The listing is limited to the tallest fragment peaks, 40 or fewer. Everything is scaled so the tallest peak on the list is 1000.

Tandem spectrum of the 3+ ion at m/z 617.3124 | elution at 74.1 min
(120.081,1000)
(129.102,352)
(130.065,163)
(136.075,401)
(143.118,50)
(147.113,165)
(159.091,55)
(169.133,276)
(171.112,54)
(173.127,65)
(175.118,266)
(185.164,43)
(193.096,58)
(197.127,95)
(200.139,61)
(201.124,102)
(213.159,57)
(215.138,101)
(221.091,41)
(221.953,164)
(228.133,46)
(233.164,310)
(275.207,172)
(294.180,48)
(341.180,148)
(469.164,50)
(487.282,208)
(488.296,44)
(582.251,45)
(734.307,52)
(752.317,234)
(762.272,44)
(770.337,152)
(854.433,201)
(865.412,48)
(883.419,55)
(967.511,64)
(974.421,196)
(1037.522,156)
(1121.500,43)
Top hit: HSDELTSLLGYFPN(deam)KK 0.98
Chemical formula: C84H128N20O27; Monoisotopic mass: 1848.9258 Da; Precursor error: -5.6 ppm; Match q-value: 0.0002; Species: Mus musculus; Stretches of unproven order: H1-E4, T6-S7, G10-F12, P13-N14
Marked peaks:
m/z 120.08: Imm-F
m/z 136.08: Imm-Y
m/z 129.10: y1-H2O
m/z 752.32: b7-H2O
m/z 487.28: y4
m/z 854.43: y7
m/z 275.21: y2
m/z 147.11: y1
m/z 770.34: b7
m/z 341.18: int PN(deam)K
m/z 201.12: int SL
m/z 215.14: int LT
m/z 197.13: int LT-H2O
m/z 173.13: int SL-CO
m/z 967.51: y8
m/z 193.10: int GY-CO
m/z 883.42: b8
m/z 171.11: int LG
m/z 143.12: int LG-CO
m/z 469.16: b4
m/z 865.41: b8-H2O
m/z 582.25: b5
m/z 221.09: int GY

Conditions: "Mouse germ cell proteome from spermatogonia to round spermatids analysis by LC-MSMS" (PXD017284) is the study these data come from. This one is from Mus musculus. Recorded for this sample: material: male germ cells; fraction: fraction 3. The protein sample was treated with trypsin for digestion. Fragmentation by HCD; spectra measured on Q Exactive HF.